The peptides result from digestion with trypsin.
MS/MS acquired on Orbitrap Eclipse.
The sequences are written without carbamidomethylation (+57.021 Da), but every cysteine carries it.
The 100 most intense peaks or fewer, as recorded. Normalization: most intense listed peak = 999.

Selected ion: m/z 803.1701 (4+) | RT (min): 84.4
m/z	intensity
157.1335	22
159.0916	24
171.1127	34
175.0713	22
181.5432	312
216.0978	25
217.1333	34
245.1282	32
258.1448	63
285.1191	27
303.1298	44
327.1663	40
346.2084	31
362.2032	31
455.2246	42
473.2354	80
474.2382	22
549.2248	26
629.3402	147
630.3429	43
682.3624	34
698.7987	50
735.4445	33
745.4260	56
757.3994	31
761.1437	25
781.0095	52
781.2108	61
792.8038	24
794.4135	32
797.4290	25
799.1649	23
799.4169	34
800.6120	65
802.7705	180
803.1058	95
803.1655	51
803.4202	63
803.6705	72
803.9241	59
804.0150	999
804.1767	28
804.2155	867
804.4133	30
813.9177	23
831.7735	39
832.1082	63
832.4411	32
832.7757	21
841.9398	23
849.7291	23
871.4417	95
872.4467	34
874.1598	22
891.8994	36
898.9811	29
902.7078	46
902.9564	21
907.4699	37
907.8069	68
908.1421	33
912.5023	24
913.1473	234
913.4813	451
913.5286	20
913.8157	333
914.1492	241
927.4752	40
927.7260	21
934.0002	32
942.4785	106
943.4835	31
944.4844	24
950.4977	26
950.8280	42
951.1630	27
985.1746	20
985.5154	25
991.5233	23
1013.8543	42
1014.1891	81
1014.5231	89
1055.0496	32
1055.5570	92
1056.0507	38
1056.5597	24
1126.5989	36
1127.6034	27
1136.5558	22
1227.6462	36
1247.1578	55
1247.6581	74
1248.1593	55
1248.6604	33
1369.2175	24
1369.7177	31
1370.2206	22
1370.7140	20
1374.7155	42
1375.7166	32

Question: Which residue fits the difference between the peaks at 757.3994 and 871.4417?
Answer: The spacing comes out at 114.0423. That corresponds to asparagine (N), residue mass 114.0429.

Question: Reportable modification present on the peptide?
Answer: No, none to report.

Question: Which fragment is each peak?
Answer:
- 346.2084: y3
- 629.3402: y5
- 757.3994: y6
- 871.4417: y7
- 942.4785: y8
- 1055.5570: y9
- 1126.5989: y10
- 1227.6462: y11
- 1374.7155: y12
- 799.4169: y21^3+
- 1247.1578: y22^2+
- 831.7735: y22^3+
- 1369.2175: y24^2+
- 913.1473: y24^3+
- 1013.8543: y27^3+
- 171.1127: b2
- 258.1448: b3
- 473.2354: b5
- 327.1663: b4-H2O
- 455.2246: b5-H2O
- 803.1655: prec^4+
- 285.1191: internal SSQ-H2O
- 303.1298: internal SSQ
- 159.0916: immonium W
- 474.2382: b5 iso1
- 630.3429: y5 iso1
- 803.4202: prec^4+ iso1
- 803.6705: prec^4+ iso2
- 803.9241: prec^4+ iso3
- 832.1082: y22^3+ iso1
- 832.4411: y22^3+ iso2
- 832.7757: y22^3+ iso3
- 872.4467: y7 iso1
- 913.4813: y24^3+ iso1
- 913.8157: y24^3+ iso2
- 914.1492: y24^3+ iso3
- 943.4835: y8 iso1
- 944.4844: y8 iso2
- 1014.1891: y27^3+ iso1
- 1014.5231: y27^3+ iso2
- 1056.5597: y9 iso1
- 1127.6034: y10 iso1
- 1247.6581: y22^2+ iso1
- 1248.1593: y22^2+ iso2
- 1248.6604: y22^2+ iso3
- 1369.7177: y24^2+ iso1
- 1370.2206: y24^2+ iso2
- 1370.7140: y24^2+ iso3
- 1375.7166: y12 iso1

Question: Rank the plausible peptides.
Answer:
  GISSQPFPELHCAALKVFTAIANQPWAQK: 0.99

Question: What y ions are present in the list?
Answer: y3, y5, y6, y7, y8, y9, y10, y11, y12, y21, y22, y24 and y27.